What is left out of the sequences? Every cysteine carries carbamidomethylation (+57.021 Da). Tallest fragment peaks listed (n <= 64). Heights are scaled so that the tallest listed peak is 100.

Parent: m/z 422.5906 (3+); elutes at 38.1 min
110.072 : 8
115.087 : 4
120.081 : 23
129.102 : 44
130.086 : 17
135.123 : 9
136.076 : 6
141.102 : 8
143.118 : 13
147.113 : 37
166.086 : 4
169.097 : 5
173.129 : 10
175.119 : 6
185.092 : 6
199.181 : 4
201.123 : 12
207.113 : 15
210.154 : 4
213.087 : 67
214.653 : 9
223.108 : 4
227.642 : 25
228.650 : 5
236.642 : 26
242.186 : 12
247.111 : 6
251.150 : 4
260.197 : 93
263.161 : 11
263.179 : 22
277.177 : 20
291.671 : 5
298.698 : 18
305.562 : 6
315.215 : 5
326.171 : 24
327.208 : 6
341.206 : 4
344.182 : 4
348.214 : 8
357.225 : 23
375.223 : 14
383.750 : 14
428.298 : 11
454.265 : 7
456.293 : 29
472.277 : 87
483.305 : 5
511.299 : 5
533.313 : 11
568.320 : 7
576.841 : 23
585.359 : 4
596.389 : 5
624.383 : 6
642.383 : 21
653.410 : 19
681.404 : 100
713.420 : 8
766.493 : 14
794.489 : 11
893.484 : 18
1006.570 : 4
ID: LSRVPAGLPDLK
Assignment confidence: 99%
PTMs: none | Formula: C57H100N16O16 | Monoisotopic mass: 1264.7503 Da | Mass error: -0.3 ppm | Explained intensity: 73% | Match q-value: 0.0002 | Protein: Biglycan (Bgn, P28653) | Position in protein: 290-301 | Protein's organism: Mus musculus | Observed mass: 1264.750 Da | Order not fixed by the main ion series: none
Marked peaks: b7 = 681.404; y2 = 260.197; y4 = 472.277; PD internal = 213.087; y1-H2O = 129.102; y1 = 147.113; b4 = 456.293; y4^2 = 236.642; LPD internal = 326.171; y11^2 = 576.841; b3 = 357.225; y6 = 642.383; b5^2 = 277.177; a7 = 653.410; y1-NH3 = 130.086; a8 = 766.493; y3 = 375.223; y2-H2O = 242.186; b2 = 201.123; b8 = 794.489; a4 = 428.298; a2 = 173.129; y7 = 713.420; PA-CO internal = 141.102; y4-H2O = 454.265; PD-CO internal = 185.092; b6 = 624.383; a6 = 596.389; PA internal = 169.097; b4^2 = 228.650; y5 = 585.359; b7^2 = 341.206; b10 = 1006.570

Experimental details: The biological material was derived from Mus musculus. The sample: treatment: pulsed SILAC heavy lysine diet. Enzymatic digestion was performed using trypsin. Precursor fragmentation: HCD.